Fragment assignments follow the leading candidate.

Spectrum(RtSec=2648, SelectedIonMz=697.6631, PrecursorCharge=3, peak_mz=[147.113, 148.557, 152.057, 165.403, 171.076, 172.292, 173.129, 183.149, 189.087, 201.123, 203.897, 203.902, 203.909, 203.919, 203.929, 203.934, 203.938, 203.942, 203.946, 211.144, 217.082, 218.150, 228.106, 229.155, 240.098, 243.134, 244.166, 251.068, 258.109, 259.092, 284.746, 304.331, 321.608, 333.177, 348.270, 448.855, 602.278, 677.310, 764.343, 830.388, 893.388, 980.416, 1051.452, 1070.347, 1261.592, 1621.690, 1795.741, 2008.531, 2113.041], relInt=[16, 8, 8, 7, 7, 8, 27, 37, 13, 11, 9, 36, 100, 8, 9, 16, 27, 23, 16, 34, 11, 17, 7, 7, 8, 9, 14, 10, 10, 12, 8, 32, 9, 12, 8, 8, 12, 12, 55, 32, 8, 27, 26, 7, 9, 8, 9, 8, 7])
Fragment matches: 147.113 -> y1 +K; 218.150 -> y2 +A; 333.177 -> y3 +D; 677.310 -> y6 +SEQ; 764.343 -> y7 +S; 893.388 -> y8 +E; 980.416 -> y9 +S; 1051.452 -> y10 +A; 1261.592 -> y12 +PL; 201.123 -> b2 +VT; 602.278 -> b6; 830.388 -> b8 +VE; 173.129 -> a2
Putative IDs:
#1 VTSGEQVEPLASESSEQDAK	0.99
Mods: none
Chemical formula: C85H139N23O38
Theoretical neutral mass: 2089.9651 Da
Explained intensity: 32%
Cleavages seen: 11 of 19
Measured neutral mass: 2089.967 Da
Stretches of unproven order: V1-T2, S3-Q6, V7-E8, P9-L10, S15-Q17

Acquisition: Protein digestion was performed with trypsin. Data were collected on Q Exactive.